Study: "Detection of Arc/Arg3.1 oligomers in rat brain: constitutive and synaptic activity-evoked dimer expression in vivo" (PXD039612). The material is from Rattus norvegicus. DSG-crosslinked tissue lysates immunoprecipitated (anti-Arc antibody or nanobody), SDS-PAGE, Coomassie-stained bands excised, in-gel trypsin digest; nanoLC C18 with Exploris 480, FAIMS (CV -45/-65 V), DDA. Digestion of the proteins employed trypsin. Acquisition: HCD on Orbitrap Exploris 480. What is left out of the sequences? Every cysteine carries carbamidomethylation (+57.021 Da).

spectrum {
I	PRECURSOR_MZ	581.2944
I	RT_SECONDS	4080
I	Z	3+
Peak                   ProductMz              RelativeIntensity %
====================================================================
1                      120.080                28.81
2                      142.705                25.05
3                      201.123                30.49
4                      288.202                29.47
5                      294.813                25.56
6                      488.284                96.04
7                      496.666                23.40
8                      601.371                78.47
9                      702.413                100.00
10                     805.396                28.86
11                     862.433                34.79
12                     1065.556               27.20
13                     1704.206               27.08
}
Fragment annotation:
imm. F: 120.080
a2: 201.123
y2: 288.202
y4: 488.284
y5: 601.371
y6: 702.413
b8-18: 805.396
y7: 862.433
Proposed peptide: EVPHVGGFGCTLAELR
Reliability: 0.90
Chemical formula: C76H120N22O23S; Calculated monoisotopic mass: 1740.8617 Da; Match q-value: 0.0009; Source protein: Plasma membrane calcium-transporting ATPase 3 (Atp2b3, Q64568); Protein's organism: Rattus norvegicus